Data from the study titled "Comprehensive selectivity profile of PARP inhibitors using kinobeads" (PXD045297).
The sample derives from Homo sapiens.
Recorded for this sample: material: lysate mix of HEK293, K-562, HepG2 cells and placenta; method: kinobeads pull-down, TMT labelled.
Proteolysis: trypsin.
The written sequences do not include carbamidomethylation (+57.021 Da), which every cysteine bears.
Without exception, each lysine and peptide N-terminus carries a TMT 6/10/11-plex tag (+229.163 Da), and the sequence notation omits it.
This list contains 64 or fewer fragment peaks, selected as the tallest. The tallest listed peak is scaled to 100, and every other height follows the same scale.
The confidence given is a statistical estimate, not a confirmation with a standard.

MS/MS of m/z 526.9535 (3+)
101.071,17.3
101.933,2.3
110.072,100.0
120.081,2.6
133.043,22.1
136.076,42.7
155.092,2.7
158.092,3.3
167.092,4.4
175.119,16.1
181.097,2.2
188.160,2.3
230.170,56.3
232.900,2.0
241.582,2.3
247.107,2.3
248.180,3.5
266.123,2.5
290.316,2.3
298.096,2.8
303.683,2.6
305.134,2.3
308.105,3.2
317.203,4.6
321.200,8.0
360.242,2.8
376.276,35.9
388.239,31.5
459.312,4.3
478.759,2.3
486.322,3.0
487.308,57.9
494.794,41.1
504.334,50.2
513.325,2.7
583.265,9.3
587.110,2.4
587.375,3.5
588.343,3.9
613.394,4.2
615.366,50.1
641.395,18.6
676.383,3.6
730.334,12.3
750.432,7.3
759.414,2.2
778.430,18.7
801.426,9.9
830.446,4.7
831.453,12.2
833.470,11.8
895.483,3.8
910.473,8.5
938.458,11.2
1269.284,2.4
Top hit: SAVQYCHQK [near certain]
Modifications: only the fixed ones | Calculated monoisotopic mass: 1577.8390 Da | Cleavages seen: 8 of 8 | Specificity: one end was not made by the enzyme | Residues the ladder does not order: none
Fragment matches:
101.071 immonium Q
110.072 immonium H
133.043 immonium C(cam)
136.076 immonium Y
230.170 intact tag
266.123 internal-HQ
298.096 internal-CH
317.203 b1
321.200 y3(2+)
360.242 a2
376.276 y1
388.239 b2
459.312 a3
486.322 y2-18
487.308 b3
504.334 y2
587.375 a4
615.366 b4
641.395 y3
750.432 a5
778.430 b5
801.426 y4
938.458 b6